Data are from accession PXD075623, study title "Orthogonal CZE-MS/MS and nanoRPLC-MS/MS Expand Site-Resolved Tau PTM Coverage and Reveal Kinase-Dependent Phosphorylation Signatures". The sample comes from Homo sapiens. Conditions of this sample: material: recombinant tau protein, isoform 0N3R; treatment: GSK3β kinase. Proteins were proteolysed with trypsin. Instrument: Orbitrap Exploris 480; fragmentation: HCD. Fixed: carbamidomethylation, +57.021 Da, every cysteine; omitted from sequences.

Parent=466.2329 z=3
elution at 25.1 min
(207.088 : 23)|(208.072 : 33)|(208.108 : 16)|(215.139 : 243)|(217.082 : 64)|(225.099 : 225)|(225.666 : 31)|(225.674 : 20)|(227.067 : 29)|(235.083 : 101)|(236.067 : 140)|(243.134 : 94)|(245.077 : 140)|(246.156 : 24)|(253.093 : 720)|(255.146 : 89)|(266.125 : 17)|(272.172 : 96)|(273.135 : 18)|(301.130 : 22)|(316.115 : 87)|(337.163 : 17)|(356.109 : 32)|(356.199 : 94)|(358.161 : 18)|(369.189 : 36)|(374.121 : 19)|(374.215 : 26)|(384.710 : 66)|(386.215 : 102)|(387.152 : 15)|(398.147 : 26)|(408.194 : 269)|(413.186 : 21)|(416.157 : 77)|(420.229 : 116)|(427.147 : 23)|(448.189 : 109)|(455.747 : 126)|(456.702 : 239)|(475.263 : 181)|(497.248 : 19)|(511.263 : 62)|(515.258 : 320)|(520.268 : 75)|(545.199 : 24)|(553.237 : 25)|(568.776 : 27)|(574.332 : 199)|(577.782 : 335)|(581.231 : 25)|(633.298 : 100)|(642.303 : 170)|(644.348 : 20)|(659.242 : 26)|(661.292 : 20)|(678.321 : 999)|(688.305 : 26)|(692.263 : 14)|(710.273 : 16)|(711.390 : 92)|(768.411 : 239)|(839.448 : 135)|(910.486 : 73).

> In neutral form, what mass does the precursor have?
From (m/z − 1.00728) × 3 we get 1395.677 Da.

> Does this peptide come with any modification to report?
No, none to report.

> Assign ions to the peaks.
| m/z | ion |
|---|---|
| 246.156 | y2 |
| 374.215 | y3 |
| 475.263 | y4 |
| 574.332 | y5 |
| 711.390 | y6 |
| 356.199 | y6²⁺ |
| 768.411 | y7 |
| 384.710 | y7²⁺ |
| 839.448 | y8 |
| 420.229 | y8²⁺ |
| 910.486 | y9 |
| 455.747 | y9²⁺ |
| 520.268 | y10²⁺ |
| 577.782 | y11²⁺ |
| 642.303 | y12²⁺ |
| 243.134 | b2 |
| 358.161 | b3 |
| 511.263 | y10-H2O²⁺ |
| 568.776 | y11-H2O²⁺ |
| 633.298 | y12-H2O²⁺ |
| 215.139 | a2 |
| 266.125 | int AGH |
| 316.115 | int DEA |
| 337.163 | int AAGH |
| 356.109 | int EDE-H2O |
| 374.121 | int EDE |
| 387.152 | int DEAA |

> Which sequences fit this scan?
LEDEAAGHVTQAR [99%]

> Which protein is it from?
Isoform Fetal-tau of Microtubule-associated protein tau (MAPT, P10636-2), residues 56 to 68; it is shared, with other genes numbering 3.